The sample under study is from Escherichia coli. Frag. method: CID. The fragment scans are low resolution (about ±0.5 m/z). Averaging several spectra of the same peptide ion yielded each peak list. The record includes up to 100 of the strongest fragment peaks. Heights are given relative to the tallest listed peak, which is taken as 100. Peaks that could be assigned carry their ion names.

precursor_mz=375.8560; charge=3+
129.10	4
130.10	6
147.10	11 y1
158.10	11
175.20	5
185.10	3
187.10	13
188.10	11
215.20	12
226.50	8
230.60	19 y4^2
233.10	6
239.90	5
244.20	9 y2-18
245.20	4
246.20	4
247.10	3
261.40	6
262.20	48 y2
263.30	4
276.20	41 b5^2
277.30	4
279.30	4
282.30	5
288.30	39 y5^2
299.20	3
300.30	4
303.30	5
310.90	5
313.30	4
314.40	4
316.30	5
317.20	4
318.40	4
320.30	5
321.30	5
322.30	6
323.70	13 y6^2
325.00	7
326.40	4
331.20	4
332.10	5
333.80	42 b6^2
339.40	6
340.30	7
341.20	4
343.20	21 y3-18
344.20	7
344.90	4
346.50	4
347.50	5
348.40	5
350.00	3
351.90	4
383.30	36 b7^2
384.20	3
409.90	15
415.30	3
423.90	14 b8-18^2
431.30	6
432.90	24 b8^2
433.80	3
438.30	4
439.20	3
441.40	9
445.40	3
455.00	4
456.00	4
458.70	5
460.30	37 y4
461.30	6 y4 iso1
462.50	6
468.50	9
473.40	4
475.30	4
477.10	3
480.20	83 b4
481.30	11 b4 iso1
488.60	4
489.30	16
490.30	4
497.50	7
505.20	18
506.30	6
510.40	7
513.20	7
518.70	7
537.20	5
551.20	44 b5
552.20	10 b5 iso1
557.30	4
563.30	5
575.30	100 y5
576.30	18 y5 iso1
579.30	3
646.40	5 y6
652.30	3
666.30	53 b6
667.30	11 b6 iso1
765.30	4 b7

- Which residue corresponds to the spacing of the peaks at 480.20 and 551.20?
  Observed 71.00, residue mass 71.04, matched to alanine (A).

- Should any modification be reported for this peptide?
  The answer is no.

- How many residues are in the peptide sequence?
  Peptide length = 10 residues.

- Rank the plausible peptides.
  NHDIADVVDK (near certain, 99%)

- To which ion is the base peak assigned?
  m/z 575.30: y5, the last 5 residues (DVVDK), charge 1+.

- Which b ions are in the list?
  b4, b5, b6, b7 and b8.

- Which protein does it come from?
  Tryptophan biosynthesis protein TrpCF (trpC, P00909), residues 314 to 323.